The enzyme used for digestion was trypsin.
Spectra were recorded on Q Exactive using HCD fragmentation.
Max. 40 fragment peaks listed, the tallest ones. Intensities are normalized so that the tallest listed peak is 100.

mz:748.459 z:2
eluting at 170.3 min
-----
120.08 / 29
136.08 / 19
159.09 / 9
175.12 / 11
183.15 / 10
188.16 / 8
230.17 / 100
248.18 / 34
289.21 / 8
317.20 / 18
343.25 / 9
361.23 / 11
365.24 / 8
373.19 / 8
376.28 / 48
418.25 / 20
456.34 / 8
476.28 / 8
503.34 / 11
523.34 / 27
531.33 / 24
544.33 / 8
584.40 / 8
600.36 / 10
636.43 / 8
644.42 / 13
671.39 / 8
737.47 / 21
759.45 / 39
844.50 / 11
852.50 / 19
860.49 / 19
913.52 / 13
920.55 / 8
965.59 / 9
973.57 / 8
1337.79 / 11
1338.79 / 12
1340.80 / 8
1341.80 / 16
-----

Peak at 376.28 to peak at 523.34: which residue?
The match is phenylalanine (F): gap 147.06, residue mass 147.07.

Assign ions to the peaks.
120.08 = Imm-F, 230.17 = cleaved tag, 289.21 = a1, 317.20 = b1, 376.28 = y1, 418.25 = b2, 503.34 = a3, 523.34 = y2, 531.33 = b3, 636.43 = y3, 644.42 = b4, 737.47 = y4, 759.45 = b5, 852.50 = y5, 860.49 = b6, 965.59 = y6, 973.57 = b7

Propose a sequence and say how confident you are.
[TMT6plex]-STLIN[Deamidated]TLFK[TMT6plex]
Est. probability: 0.99

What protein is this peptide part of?
Septin-9 (SEPTIN9, Q9UHD8), residues 312 to 320.